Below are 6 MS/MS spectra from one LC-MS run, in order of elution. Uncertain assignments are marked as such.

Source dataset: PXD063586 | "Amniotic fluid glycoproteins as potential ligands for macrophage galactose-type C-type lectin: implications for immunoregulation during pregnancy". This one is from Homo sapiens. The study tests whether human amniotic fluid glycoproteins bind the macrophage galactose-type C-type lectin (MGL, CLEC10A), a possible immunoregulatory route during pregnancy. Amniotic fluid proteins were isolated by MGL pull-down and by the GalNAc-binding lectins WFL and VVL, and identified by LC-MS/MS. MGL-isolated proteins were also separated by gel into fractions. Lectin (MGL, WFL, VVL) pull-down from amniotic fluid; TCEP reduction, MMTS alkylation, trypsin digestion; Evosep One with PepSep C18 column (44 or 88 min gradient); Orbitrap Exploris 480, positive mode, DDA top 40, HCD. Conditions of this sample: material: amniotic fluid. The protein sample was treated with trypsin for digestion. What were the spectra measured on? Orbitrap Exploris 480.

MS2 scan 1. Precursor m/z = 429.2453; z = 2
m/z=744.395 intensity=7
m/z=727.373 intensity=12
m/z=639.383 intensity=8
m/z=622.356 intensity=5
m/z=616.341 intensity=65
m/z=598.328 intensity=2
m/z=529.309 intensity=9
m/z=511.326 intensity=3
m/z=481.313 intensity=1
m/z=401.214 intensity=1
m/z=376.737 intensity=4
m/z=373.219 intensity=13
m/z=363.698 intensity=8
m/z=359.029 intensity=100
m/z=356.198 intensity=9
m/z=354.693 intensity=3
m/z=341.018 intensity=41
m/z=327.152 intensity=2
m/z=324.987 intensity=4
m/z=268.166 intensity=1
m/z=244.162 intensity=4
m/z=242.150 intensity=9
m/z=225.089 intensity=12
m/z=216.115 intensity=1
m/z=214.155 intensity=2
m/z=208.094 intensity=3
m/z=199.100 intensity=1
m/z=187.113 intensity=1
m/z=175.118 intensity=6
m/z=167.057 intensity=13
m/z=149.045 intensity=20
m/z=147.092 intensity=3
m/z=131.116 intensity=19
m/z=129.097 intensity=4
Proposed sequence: no confident match

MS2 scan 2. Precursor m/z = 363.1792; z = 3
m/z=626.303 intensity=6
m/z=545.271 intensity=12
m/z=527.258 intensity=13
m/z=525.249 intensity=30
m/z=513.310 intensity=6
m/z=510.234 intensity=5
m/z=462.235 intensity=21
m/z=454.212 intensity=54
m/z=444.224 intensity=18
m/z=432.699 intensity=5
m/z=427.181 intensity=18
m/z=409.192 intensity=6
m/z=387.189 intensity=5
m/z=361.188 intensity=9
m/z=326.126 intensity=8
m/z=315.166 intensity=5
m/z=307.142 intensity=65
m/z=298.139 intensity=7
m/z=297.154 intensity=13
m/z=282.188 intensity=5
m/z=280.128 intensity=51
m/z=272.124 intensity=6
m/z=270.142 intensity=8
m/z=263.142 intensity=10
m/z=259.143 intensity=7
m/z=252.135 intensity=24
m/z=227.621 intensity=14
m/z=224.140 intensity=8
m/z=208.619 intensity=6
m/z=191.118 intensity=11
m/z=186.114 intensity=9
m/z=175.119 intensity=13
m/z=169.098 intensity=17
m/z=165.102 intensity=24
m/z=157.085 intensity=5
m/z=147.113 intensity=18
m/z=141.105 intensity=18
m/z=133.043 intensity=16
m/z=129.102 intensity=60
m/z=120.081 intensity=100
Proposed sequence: EK[Carbamidomethyl]FTAFC[Carbamidomethyl]K (prob. 40%) or [Carbamidomethyl]-EKFTAFC[Carbamidomethyl]K (prob. 20%) or E[Carbamidomethyl]KFTAFC[Carbamidomethyl]K (prob. 10%)
Positional isomers that this scan does not fully resolve.
Peaks accounted for (best match):
m/z=626.303 intensity=6 assignment=y5
m/z=545.271 intensity=12 assignment=b4-H2O
m/z=527.258 intensity=13 assignment=?
m/z=525.249 intensity=30 assignment=y4
m/z=513.310 intensity=6 assignment=?
m/z=510.234 intensity=5 assignment=?
m/z=462.235 intensity=21 assignment=b3
m/z=454.212 intensity=54 assignment=y3
m/z=444.224 intensity=18 assignment=b3-H2O
m/z=432.699 intensity=5 assignment=?
m/z=427.181 intensity=18 assignment=?
m/z=409.192 intensity=6 assignment=?
m/z=387.189 intensity=5 assignment=y6^2+
m/z=361.188 intensity=9 assignment=?
m/z=326.126 intensity=8 assignment=?
m/z=315.166 intensity=5 assignment=b2
m/z=307.142 intensity=65 assignment=y2
m/z=298.139 intensity=7 assignment=b2-NH3
m/z=297.154 intensity=13 assignment=b2-H2O
m/z=282.188 intensity=5 assignment=?
m/z=280.128 intensity=51 assignment=?
m/z=272.124 intensity=6 assignment=?
m/z=270.142 intensity=8 assignment=?
m/z=263.142 intensity=10 assignment=?
m/z=259.143 intensity=7 assignment=?
m/z=252.135 intensity=24 assignment=?
m/z=227.621 intensity=14 assignment=?
m/z=224.140 intensity=8 assignment=?
m/z=208.619 intensity=6 assignment=?
m/z=191.118 intensity=11 assignment=?
m/z=186.114 intensity=9 assignment=?
m/z=175.119 intensity=13 assignment=?
m/z=169.098 intensity=17 assignment=?
m/z=165.102 intensity=24 assignment=?
m/z=157.085 intensity=5 assignment=?
m/z=147.113 intensity=18 assignment=y1
m/z=141.105 intensity=18 assignment=?
m/z=133.043 intensity=16 assignment=imm. C(cam)
m/z=129.102 intensity=60 assignment=y1-H2O
m/z=120.081 intensity=100 assignment=imm. F

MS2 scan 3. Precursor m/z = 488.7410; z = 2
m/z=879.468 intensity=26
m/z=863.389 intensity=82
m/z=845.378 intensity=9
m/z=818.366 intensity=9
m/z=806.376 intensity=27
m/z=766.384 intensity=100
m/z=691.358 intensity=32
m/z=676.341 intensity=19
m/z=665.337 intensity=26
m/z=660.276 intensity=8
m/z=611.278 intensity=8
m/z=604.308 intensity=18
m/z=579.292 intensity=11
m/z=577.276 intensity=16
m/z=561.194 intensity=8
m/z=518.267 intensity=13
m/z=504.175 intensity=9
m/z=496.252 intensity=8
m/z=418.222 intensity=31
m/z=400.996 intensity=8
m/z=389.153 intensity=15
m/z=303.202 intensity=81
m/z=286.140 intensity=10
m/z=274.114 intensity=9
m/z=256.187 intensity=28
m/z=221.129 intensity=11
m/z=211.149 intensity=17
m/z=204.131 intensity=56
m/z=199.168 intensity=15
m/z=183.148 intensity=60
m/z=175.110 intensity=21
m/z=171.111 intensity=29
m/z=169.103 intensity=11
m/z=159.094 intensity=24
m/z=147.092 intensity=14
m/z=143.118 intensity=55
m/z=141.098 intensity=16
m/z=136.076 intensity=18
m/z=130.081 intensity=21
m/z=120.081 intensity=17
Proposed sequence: unassigned

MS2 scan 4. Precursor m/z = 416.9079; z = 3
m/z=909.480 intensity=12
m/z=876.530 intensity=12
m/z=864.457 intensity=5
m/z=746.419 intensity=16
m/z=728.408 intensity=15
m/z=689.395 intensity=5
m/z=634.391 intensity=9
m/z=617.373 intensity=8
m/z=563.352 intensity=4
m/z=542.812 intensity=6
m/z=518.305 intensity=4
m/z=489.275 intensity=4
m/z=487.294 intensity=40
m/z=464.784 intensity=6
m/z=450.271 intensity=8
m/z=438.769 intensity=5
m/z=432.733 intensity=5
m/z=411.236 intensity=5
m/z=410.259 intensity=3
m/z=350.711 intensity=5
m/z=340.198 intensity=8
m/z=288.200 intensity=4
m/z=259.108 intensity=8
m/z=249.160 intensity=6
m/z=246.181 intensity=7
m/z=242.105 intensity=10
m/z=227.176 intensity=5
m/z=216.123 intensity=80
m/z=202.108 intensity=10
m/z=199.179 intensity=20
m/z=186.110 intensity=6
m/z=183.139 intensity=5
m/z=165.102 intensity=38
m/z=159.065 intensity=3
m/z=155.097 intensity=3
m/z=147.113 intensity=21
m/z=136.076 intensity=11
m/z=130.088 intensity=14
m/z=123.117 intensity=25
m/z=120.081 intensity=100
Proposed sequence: FQPGK[Carbamidomethyl]AIGFVK (prob. 90%)
Chemical formula: C60H93N15O14 | Bond coverage: 8 of 10 | Source protein: Pro-cathepsin H (CTSH, P09668)
Peaks accounted for:
m/z=909.480 intensity=12 assignment=?
m/z=876.530 intensity=12 assignment=y8
m/z=864.457 intensity=5 assignment=?
m/z=746.419 intensity=16 assignment=?
m/z=728.408 intensity=15 assignment=?
m/z=689.395 intensity=5 assignment=?
m/z=634.391 intensity=9 assignment=y6
m/z=617.373 intensity=8 assignment=?
m/z=563.352 intensity=4 assignment=y5
m/z=542.812 intensity=6 assignment=y10-NH3^2+
m/z=518.305 intensity=4 assignment=?
m/z=489.275 intensity=4 assignment=?
m/z=487.294 intensity=40 assignment=y9^2+
m/z=464.784 intensity=6 assignment=?
m/z=450.271 intensity=8 assignment=y4
m/z=438.769 intensity=5 assignment=y8^2+
m/z=432.733 intensity=5 assignment=?
m/z=411.236 intensity=5 assignment=parent-NH3^3+
m/z=410.259 intensity=3 assignment=y7^2+
m/z=350.711 intensity=5 assignment=?
m/z=340.198 intensity=8 assignment=int. PGK[Carbamidomethyl]
m/z=288.200 intensity=4 assignment=?
m/z=259.108 intensity=8 assignment=b2-NH3
m/z=249.160 intensity=6 assignment=?
m/z=246.181 intensity=7 assignment=y2
m/z=242.105 intensity=10 assignment=?
m/z=227.176 intensity=5 assignment=?
m/z=216.123 intensity=80 assignment=?
m/z=202.108 intensity=10 assignment=?
m/z=199.179 intensity=20 assignment=?
m/z=186.110 intensity=6 assignment=?
m/z=183.139 intensity=5 assignment=?
m/z=165.102 intensity=38 assignment=?
m/z=159.065 intensity=3 assignment=?
m/z=155.097 intensity=3 assignment=?
m/z=147.113 intensity=21 assignment=y1
m/z=136.076 intensity=11 assignment=?
m/z=130.088 intensity=14 assignment=y1-NH3
m/z=123.117 intensity=25 assignment=?
m/z=120.081 intensity=100 assignment=imm. F

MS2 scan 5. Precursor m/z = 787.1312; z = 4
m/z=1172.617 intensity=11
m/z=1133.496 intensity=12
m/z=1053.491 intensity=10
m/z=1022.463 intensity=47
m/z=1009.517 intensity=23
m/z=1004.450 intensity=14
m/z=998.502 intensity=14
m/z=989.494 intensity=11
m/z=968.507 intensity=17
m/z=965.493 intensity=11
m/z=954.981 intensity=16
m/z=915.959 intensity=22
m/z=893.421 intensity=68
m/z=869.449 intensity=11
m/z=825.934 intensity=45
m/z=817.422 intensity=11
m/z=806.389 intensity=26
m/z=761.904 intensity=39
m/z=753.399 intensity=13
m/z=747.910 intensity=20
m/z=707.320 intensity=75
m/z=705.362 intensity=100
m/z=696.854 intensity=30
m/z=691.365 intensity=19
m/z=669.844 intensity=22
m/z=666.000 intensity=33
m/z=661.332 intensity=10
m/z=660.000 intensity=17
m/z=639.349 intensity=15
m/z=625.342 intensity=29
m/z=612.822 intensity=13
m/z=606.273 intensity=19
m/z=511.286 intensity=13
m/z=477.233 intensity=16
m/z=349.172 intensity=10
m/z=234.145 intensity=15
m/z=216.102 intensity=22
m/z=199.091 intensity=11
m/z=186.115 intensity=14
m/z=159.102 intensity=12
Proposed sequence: ATLSC[Carbamidomethyl]RASQSVSSSYLSWYQQKPGQAPR with an M+2 precursor (prob. 20%) or ATLSC[Carbamidomethyl]RASQ[Deamidated]SVSSSYLSWYQQKPGQAPR with an M+1 precursor (prob. 20%)
Deamidation and a 13C precursor both add about 1 Da.
Peaks accounted for (best match):
m/z=1172.617 intensity=11 assignment=y10
m/z=1133.496 intensity=12 assignment=?
m/z=1053.491 intensity=10 assignment=?
m/z=1022.463 intensity=47 assignment=?
m/z=1009.517 intensity=23 assignment=?
m/z=1004.450 intensity=14 assignment=?
m/z=998.502 intensity=14 assignment=?
m/z=989.494 intensity=11 assignment=?
m/z=968.507 intensity=17 assignment=?
m/z=965.493 intensity=11 assignment=?
m/z=954.981 intensity=16 assignment=?
m/z=915.959 intensity=22 assignment=?
m/z=893.421 intensity=68 assignment=b17^2+
m/z=869.449 intensity=11 assignment=?
m/z=825.934 intensity=45 assignment=?
m/z=817.422 intensity=11 assignment=?
m/z=806.389 intensity=26 assignment=?
m/z=761.904 intensity=39 assignment=?
m/z=753.399 intensity=13 assignment=?
m/z=747.910 intensity=20 assignment=?
m/z=707.320 intensity=75 assignment=?
m/z=705.362 intensity=100 assignment=?
m/z=696.854 intensity=30 assignment=?
m/z=691.365 intensity=19 assignment=?
m/z=669.844 intensity=22 assignment=?
m/z=666.000 intensity=33 assignment=?
m/z=661.332 intensity=10 assignment=?
m/z=660.000 intensity=17 assignment=?
m/z=639.349 intensity=15 assignment=?
m/z=625.342 intensity=29 assignment=y6
m/z=612.822 intensity=13 assignment=?
m/z=606.273 intensity=19 assignment=?
m/z=511.286 intensity=13 assignment=?
m/z=477.233 intensity=16 assignment=?
m/z=349.172 intensity=10 assignment=?
m/z=234.145 intensity=15 assignment=?
m/z=216.102 intensity=22 assignment=?
m/z=199.091 intensity=11 assignment=?
m/z=186.115 intensity=14 assignment=?
m/z=159.102 intensity=12 assignment=?

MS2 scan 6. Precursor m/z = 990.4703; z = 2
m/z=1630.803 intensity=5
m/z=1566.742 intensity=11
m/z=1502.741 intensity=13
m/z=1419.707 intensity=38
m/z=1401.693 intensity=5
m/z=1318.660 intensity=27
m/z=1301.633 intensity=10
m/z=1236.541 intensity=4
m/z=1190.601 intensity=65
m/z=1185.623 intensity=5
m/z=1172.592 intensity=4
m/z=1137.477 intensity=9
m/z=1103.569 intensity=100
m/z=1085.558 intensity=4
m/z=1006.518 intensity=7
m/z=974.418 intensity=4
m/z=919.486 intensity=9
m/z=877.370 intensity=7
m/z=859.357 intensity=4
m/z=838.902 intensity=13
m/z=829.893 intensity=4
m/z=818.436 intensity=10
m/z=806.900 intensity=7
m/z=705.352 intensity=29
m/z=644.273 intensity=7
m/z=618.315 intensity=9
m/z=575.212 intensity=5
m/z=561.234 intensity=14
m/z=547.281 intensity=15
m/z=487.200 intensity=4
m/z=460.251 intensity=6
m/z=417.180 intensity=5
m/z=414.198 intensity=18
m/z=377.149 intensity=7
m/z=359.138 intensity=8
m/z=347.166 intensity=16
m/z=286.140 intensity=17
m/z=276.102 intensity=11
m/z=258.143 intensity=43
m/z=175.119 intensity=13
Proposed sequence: [Carbamidomethyl]-DIQM[Oxidation]TQTPSSLSASLGDR (prob. 60%) or D[Carbamidomethyl]IQM[Oxidation]TQTPSSLSASLGDR (prob. 10%)
Positional isomers that this scan does not fully resolve.
Peaks accounted for (best match):
m/z=1630.803 intensity=5 assignment=y16-CH4SO
m/z=1566.742 intensity=11 assignment=y15
m/z=1502.741 intensity=13 assignment=y15-CH4SO
m/z=1419.707 intensity=38 assignment=y14
m/z=1401.693 intensity=5 assignment=y14-H2O
m/z=1318.660 intensity=27 assignment=y13
m/z=1301.633 intensity=10 assignment=y13-NH3
m/z=1236.541 intensity=4 assignment=?
m/z=1190.601 intensity=65 assignment=y12
m/z=1185.623 intensity=5 assignment=?
m/z=1172.592 intensity=4 assignment=y12-H2O
m/z=1137.477 intensity=9 assignment=?
m/z=1103.569 intensity=100 assignment=?
m/z=1085.558 intensity=4 assignment=?
m/z=1006.518 intensity=7 assignment=?
m/z=974.418 intensity=4 assignment=?
m/z=919.486 intensity=9 assignment=?
m/z=877.370 intensity=7 assignment=?
m/z=859.357 intensity=4 assignment=?
m/z=838.902 intensity=13 assignment=y16-H2O^2+
m/z=829.893 intensity=4 assignment=?
m/z=818.436 intensity=10 assignment=y8
m/z=806.900 intensity=7 assignment=?
m/z=705.352 intensity=29 assignment=y7
m/z=644.273 intensity=7 assignment=b5-H2O
m/z=618.315 intensity=9 assignment=y6
m/z=575.212 intensity=5 assignment=?
m/z=561.234 intensity=14 assignment=b4
m/z=547.281 intensity=15 assignment=y5
m/z=487.200 intensity=4 assignment=?
m/z=460.251 intensity=6 assignment=y4
m/z=417.180 intensity=5 assignment=?
m/z=414.198 intensity=18 assignment=b3
m/z=377.149 intensity=7 assignment=int. QM[Oxidation]T
m/z=359.138 intensity=8 assignment=int. QM[Oxidation]T-H2O
m/z=347.166 intensity=16 assignment=y3
m/z=286.140 intensity=17 assignment=b2
m/z=276.102 intensity=11 assignment=int. QM[Oxidation]
m/z=258.143 intensity=43 assignment=a2
m/z=175.119 intensity=13 assignment=y1